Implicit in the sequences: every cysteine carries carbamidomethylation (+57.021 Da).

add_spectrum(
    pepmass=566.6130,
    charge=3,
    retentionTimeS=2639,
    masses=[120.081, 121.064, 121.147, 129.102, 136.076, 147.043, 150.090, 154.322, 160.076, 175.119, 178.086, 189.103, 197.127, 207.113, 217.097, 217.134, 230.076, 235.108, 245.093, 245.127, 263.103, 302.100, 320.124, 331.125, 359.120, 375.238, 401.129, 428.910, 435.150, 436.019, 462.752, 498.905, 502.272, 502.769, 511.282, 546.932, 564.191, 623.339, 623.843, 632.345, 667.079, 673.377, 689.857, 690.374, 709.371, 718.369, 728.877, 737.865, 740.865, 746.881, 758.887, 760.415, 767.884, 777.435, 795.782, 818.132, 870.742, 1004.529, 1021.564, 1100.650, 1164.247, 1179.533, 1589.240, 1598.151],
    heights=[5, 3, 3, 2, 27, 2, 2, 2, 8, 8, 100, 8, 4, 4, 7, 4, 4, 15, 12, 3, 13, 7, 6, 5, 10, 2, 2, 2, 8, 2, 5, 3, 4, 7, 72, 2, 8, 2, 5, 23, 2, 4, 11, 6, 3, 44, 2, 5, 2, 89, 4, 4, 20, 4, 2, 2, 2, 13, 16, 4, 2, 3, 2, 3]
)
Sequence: [Acetyl]-YGGDEIPFSPYRVR - near certain
Mods: acetylation on the N-terminus
Formula: C78H112N20O23
Mass error: -2.2 ppm
Matched intensity: 80%
Species: Homo sapiens
Measured neutral mass: 1696.817 Da
Labelled peaks:
178.09: a1
746.88: y13^2+
511.28: y8^2+
718.37: y12^2+
136.08: Y immonium
632.35: y10^2+
1021.56: y8
235.11: a2
263.10: b2
1004.53: y8-NH3
245.09: b2-H2O
689.86: y11^2+
359.12: int(GGDE)
435.15: b4
564.19: b5
175.12: y1
302.10: int(GDE)
502.77: y8-NH3^2+
320.12: b3
462.75: y7^2+
120.08: F immonium
673.38: y5-NH3
230.08: int(GGD)
777.44: y6
502.27: y8-H2O^2+
217.13: int(PF-CO)
760.42: y6-NH3
709.37: y12-H2O^2+
245.13: int(PF)
623.34: y10-H2O^2+

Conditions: The material is from Homo sapiens. Protease for the digest: trypsin. Ions fragmented via HCD.